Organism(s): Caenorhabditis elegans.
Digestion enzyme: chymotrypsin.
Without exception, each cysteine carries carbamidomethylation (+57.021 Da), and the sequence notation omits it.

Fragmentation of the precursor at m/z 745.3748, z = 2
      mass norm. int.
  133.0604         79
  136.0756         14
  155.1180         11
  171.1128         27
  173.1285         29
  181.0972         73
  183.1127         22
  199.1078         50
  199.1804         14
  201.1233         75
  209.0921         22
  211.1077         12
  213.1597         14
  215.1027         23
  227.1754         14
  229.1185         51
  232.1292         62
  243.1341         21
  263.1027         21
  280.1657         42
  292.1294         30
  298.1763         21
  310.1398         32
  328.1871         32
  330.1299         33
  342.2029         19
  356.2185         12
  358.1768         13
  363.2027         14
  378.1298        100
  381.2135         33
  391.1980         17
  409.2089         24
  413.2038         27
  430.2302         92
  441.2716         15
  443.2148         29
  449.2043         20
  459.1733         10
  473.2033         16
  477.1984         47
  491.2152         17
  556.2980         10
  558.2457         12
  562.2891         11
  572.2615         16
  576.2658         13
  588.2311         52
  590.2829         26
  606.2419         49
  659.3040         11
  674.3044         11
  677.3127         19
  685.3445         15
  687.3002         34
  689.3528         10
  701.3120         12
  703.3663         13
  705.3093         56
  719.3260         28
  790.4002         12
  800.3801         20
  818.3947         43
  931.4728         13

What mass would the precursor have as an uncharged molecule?
The m/z less the proton mass (1.00728), all multiplied by 2, is 1488.735 Da.

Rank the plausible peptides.
1) EVFDDVLIEPTVN | 99%

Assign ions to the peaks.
{"133.0604": "y1", "171.1128": "internal-PT-CO", "181.0972": "internal-PT-H2O", "199.1078": "internal-PT", "199.1804": "internal-LI-CO", "201.1233": "a2", "211.1077": "b2-H2O", "213.1597": "internal-VL", "215.1027": "y2-NH3", "227.1754": "internal-LI", "229.1185": "b2", "232.1292": "y2", "243.1341": "internal-IE", "263.1027": "internal-FD", "280.1657": "internal-PTV-H2O", "298.1763": "internal-PTV", "328.1871": "internal-DVL", "330.1299": "internal-DDV", "356.2185": "internal-LIE", "358.1768": "b3-H2O", "378.1298": "internal-FDD", "413.2038": "y4-NH3", "430.2302": "y4", "441.2716": "internal-DVLI", "443.2148": "internal-DDVL", "473.2033": "b4-H2O", "477.1984": "internal-VFDD", "491.2152": "b4", "588.2311": "b5-H2O", "606.2419": "b5", "677.3127": "a6", "687.3002": "b6-H2O", "705.3093": "b6", "790.4002": "a7", "800.3801": "b7-H2O", "818.3947": "b7", "931.4728": "b8"}

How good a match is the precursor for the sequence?
The m/z calculates to 745.3747, so the error is +0.2 ppm.